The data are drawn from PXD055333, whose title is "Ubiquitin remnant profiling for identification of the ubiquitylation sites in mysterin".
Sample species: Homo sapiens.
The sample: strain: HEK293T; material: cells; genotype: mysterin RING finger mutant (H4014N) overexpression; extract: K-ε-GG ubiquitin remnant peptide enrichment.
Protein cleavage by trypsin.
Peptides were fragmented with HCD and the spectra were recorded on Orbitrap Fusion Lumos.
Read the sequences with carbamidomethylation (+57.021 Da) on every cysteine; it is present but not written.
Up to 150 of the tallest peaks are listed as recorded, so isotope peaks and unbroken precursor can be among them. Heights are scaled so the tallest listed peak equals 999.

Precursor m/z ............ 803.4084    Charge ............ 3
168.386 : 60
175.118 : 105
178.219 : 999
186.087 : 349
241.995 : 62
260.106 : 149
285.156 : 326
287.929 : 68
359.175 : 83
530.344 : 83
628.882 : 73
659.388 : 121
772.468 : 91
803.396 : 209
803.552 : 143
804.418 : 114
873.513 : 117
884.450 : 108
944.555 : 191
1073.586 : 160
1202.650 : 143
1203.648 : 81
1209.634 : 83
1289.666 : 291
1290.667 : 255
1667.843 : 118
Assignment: ANVVCVVYDVSEEATIEK[GG]IR
Confidence: 0.99
Modifications: a diglycine remnant of ubiquitin on K18
Formula: C103H170N28O36S
Theoretical neutral mass: 2407.2053 Da
Order not shown by the fragments: A1-N2, V4-V10, K18-I19
Assigned peaks: 175.118 y_1, 186.087 b_2, 260.106 int(VC), 285.156 b_3, 359.175 int(VVC), 530.344 y_3, 659.388 y_4, 772.468 y_5, 873.513 y_6, 944.555 y_7, 1073.586 y_8, 1202.650 y_9, 1203.648 y_9 iso1, 1289.666 y_10, 1290.667 y_10 iso1